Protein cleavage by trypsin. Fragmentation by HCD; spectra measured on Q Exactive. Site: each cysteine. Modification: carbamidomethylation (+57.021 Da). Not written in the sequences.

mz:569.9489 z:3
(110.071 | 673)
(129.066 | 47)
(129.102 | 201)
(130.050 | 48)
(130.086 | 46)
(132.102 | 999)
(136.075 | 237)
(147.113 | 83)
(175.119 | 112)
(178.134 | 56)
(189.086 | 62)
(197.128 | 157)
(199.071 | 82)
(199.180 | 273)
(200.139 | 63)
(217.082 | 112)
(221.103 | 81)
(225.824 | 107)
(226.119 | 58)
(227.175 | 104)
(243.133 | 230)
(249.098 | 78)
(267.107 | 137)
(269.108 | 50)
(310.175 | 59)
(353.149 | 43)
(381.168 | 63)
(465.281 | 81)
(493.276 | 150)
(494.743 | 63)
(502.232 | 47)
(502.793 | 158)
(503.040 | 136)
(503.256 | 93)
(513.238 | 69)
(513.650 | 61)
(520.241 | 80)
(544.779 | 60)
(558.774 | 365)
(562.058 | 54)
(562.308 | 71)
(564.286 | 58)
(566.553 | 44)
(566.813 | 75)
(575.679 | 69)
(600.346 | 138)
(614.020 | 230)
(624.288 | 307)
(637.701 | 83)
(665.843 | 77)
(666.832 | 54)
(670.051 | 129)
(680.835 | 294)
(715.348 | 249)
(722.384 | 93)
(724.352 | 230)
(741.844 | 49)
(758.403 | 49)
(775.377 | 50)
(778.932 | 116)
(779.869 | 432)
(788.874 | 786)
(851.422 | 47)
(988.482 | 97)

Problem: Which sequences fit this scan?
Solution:
1. LIEHPSSSHQMLSEI 0.99

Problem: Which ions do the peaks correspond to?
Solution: 132.102: y1 | 227.175: b2 | 493.276: b4 | 851.422: b8 | 988.482: b9 | 494.743: b9²⁺ | 558.774: b10²⁺ | 624.288: b11²⁺ | 680.835: b12²⁺ | 724.352: b13²⁺ | 788.874: b14²⁺ | 243.133: y2-H2O | 715.348: b13-H2O²⁺ | 779.869: b14-H2O²⁺ | 199.180: a2 | 465.281: a4 | 189.086: int. SE-CO | 199.071: int. SE-H2O | 217.082: int. SE | 249.098: int. EH-H2O | 267.107: int. EH | 110.071: imm(H)

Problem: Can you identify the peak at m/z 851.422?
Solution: m/z 851.422 represents b8, namely the first 8 residues (LIEHPSSS), charge 1+.